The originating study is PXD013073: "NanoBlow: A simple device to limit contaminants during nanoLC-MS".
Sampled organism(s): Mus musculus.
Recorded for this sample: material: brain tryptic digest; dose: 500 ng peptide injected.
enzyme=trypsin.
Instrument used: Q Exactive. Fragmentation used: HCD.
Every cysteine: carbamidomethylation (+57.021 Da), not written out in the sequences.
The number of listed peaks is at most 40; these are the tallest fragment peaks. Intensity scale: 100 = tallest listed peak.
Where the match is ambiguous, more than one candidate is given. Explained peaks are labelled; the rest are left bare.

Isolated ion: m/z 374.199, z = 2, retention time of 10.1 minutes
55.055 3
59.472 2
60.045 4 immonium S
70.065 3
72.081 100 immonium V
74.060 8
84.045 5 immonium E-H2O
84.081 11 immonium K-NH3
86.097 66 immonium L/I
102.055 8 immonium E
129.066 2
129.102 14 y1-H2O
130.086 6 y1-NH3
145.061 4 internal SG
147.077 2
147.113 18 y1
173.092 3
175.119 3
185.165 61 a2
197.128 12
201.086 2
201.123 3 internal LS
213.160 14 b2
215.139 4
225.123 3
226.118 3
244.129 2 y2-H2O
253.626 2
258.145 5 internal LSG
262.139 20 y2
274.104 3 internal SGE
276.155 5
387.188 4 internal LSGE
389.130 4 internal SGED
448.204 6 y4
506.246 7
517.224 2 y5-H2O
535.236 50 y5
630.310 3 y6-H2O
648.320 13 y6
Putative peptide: VLSGEDK (prob. 99%)
Modified residues: none
Molecular formula: C31H54N8O13
Calculated mass: 746.3810 Da
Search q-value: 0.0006
Order not fixed by the main ion series: G4-E5